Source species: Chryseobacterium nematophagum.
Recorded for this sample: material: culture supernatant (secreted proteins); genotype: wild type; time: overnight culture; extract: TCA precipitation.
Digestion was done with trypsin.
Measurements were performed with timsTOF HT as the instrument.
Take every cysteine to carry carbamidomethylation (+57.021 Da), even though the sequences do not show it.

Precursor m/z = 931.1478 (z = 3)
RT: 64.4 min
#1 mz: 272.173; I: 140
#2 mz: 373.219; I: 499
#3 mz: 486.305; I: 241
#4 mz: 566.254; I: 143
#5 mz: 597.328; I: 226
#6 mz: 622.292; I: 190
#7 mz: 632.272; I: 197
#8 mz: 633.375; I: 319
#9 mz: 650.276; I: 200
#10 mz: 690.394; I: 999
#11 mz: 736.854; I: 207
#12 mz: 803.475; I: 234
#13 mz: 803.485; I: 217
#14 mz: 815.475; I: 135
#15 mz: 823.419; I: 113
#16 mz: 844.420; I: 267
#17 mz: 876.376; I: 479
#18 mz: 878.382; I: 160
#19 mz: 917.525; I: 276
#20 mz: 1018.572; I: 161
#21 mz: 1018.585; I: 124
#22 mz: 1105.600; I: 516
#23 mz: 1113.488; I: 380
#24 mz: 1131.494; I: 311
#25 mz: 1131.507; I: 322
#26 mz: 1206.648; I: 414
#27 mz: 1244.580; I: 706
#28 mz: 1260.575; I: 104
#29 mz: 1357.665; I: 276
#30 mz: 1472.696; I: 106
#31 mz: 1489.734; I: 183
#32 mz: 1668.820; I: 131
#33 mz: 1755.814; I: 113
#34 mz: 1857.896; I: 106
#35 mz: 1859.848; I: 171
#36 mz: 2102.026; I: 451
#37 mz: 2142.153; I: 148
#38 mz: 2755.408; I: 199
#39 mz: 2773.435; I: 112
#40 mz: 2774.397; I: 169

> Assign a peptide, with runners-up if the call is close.
1) IGM[Oxidation]GTSSPEPSAILDLTSTNLGFLTPR, probability 0.99

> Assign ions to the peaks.
y2: 272.173
y3: 373.219
y4: 486.305
internal PSAILD: 597.328
b7-H2O: 632.272
y5: 633.375
b7: 650.276
y6: 690.394
y7: 803.475
b9: 876.376
y8: 917.525
y9: 1018.572
y10: 1105.600
b12-H2O: 1113.488
b12: 1131.494
y11: 1206.648
b13: 1244.580
b14: 1357.665
b15: 1472.696
b17-H2O: 1668.820
b21: 2102.026
y20: 2142.153

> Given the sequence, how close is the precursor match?
The m/z should be 931.1443 in theory, so the error is +3.8 ppm.

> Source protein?
Uncharacterized protein (D1632_14965, A0A3M7LBG2), residues 145 to 171; number of other genes with the same peptide: 3.